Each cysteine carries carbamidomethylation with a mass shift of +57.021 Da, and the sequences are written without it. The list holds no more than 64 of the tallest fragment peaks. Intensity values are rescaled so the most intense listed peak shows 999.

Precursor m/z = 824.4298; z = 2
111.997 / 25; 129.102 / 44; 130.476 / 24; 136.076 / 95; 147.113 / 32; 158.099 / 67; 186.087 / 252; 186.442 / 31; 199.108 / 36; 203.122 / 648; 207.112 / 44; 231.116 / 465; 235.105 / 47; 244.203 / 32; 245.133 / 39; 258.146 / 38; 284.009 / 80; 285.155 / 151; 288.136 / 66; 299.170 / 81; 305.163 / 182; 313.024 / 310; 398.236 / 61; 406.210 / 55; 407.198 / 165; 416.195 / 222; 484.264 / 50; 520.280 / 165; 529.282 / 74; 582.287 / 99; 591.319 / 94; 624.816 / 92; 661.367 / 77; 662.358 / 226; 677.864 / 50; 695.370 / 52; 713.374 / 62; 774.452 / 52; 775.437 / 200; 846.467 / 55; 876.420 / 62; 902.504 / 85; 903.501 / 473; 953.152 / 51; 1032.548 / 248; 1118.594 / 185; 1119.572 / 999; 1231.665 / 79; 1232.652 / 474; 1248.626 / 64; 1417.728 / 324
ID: MVGQLSEGAIAAIMQ(deam)K 99%
Mass error: +4.8 ppm; Backbone bonds with an ion: 13 of 15; From protein: Replication protein A 70 kDa DNA-binding subunit (RPA1, P27694); Species: Homo sapiens; Measured neutral mass: 1646.845 Da; Order not shown by the fragments: M1-V2, M14-Q15
Ions assigned:
* 1119.572 = y11
* 203.122 = a2
* 1232.652 = y12
* 903.501 = y9
* 231.116 = b2
* 1417.728 = y14
* 186.087 = GQ internal
* 1032.548 = y10
* 662.358 = y6
* 416.195 = b4
* 775.437 = y7
* 407.198 = y3
* 520.280 = y4
* 285.155 = VGQ internal
* 591.319 = y5
* 299.170 = GQL internal
* 529.282 = b5
* 288.136 = b3
* 846.467 = y8
* 129.102 = y1-H2O
* 245.133 = IM internal
* 258.146 = y2-H2O
* 147.113 = y1

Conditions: Sampled organism(s): Homo sapiens. Digest: trypsin. MS2 fragmentation method: HCD.